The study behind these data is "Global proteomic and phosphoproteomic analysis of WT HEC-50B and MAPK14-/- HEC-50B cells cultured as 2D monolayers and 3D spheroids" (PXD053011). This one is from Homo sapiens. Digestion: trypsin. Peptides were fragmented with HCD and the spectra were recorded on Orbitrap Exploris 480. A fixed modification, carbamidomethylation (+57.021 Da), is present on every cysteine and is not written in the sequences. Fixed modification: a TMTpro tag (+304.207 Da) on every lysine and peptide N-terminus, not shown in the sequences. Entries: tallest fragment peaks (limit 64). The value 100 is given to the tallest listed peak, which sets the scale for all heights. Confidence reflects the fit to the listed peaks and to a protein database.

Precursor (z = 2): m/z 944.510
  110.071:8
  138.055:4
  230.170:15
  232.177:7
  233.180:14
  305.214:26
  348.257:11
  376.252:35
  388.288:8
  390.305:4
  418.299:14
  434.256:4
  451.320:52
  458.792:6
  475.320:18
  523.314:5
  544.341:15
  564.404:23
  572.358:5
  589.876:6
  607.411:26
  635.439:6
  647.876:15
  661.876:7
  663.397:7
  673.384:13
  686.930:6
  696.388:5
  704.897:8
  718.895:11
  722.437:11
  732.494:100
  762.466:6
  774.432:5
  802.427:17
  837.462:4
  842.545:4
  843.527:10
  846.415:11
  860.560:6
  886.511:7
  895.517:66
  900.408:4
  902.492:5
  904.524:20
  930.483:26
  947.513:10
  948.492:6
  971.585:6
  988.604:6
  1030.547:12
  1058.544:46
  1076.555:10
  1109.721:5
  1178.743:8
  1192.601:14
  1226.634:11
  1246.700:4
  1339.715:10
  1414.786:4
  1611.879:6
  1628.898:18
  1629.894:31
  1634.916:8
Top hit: AVS(ph)EEQQPALK, probability 99%
Calculated monoisotopic mass: 1887.0000 Da; Cleavages seen: 9 of 10; Measured neutral mass: 1887.005 Da; Order taken from the database: none
Peak annotations: 305.214 is tag ion, 348.257 is a1, 376.252 is b1, 451.320 is y1, 475.320 is b2, 544.341 is b3-H3PO4, 564.404 is y2, 635.439 is y3, 673.384 is b4-H3PO4, 732.494 is y4, 802.427 is b5-H3PO4, 843.527 is y5-NH3, 860.560 is y5, 895.517 is prec-H3PO4^2+, 900.408 is b5, 930.483 is b6-H3PO4, 971.585 is y6-NH3, 988.604 is y6, 1058.544 is b7-H3PO4, 1226.634 is b9-H3PO4, 1246.700 is y8, 1339.715 is b10-H3PO4, 1414.786 is y10-H3PO4